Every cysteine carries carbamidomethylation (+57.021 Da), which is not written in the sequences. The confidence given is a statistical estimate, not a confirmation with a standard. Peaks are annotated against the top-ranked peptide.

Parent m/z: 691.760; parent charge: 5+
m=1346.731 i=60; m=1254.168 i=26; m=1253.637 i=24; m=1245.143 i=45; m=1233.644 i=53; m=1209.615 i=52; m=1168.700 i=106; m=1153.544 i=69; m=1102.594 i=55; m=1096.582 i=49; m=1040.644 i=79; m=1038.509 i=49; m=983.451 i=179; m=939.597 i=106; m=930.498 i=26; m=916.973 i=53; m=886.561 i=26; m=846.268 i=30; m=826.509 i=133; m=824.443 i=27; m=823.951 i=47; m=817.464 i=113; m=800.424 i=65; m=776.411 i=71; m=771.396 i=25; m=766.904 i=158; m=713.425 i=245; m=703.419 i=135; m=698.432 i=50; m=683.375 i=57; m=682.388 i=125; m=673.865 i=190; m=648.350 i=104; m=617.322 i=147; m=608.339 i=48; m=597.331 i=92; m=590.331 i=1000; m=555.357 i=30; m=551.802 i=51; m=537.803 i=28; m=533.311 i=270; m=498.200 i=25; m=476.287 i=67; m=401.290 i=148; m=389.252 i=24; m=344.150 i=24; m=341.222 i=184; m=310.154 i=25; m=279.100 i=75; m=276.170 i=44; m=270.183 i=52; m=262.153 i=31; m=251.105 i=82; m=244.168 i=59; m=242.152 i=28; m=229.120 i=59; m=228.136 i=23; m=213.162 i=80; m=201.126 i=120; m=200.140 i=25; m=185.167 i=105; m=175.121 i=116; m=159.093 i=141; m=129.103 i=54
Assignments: [(175.121, "y1"), (276.170, "y2"), (389.252, "y3"), (476.287, "y4"), (533.311, "y5"), (590.331, "y6"), (703.419, "y7"), (817.464, "y8"), (310.154, "b3"), (1102.594, "b10"), (551.802, "b10²⁺"), (1233.644, "b11"), (617.322, "b11²⁺"), (1346.731, "b12"), (673.865, "b12²⁺"), (766.904, "b13²⁺"), (1254.168, "b23²⁺"), (800.424, "y8-NH3"), (930.498, "y9-H2O"), (1245.143, "b23-H2O²⁺"), (200.140, "internal NL-CO"), (201.126, "internal TV"), (228.136, "internal NL"), (242.152, "internal LQ"), (159.093, "W immonium")]
Rank 1: TAHYKLTSTVMLWLQTN(+0.98)KSGSGTMNLGGSLTR, 0.45; else TAHYKLTSTVMLWLQ(+0.98)TNKSGSGTMNLGGSLTR, 0.25; else TAHYKLTSTVMLWLQTNKSGSGTMNLGGSLTR at M+1, 0.15; else something unlisted, 0.15
Protein match: F-actin-capping protein subunit beta (CAPZB, P47756)
Taxon: Homo sapiens

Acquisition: Sample source (organism): Homo sapiens. Cleavage enzyme: trypsin. Spectra were acquired by HCD fragmentation.